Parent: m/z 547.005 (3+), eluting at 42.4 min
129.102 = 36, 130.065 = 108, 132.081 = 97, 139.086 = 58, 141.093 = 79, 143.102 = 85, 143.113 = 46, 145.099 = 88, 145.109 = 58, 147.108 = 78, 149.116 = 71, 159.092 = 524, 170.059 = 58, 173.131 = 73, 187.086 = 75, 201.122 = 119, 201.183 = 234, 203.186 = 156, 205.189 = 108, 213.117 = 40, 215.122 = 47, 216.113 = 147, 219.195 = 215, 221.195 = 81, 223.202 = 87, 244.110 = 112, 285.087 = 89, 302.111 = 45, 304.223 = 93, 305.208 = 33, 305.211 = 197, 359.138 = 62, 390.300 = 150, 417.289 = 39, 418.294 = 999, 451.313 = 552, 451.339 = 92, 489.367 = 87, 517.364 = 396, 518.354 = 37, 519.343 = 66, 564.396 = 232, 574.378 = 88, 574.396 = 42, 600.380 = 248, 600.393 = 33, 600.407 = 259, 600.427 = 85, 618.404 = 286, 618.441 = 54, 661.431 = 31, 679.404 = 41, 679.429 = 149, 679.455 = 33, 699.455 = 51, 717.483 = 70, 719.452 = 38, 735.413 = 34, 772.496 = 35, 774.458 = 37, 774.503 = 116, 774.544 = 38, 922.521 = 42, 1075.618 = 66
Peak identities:
159.092: immonium W
201.122: VT internal
302.111: WD internal
305.211: cleaved tag
390.300: a1
418.294: b1
451.313: y1
489.367: a2
517.364: b2
564.396: y2
600.407: b3-H2O
618.404: b3
661.431: y3-H2O
679.429: y3
717.483: b4
774.503: b5
922.521: y5
1075.618: b7
ID: [+304.2054]-LVTVGWDLK[+304.2054]
Probability correct: 99%
Chemical formula: C63[13C]14H127N17[15N]2O19
Calculated mass: 1637.9966 Da
Explained intensity: 55%
Cleavages seen: 8 of 8
Protein: Prolactin regulatory element-binding protein (PREB, A0ABI7XE37)
Measured neutral mass: 1637.993 Da

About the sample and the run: The sample was prepared from Felis catus. The sample: time: 7 days post-infection. The sample was digested using trypsin. The data come from TripleTOF 5600.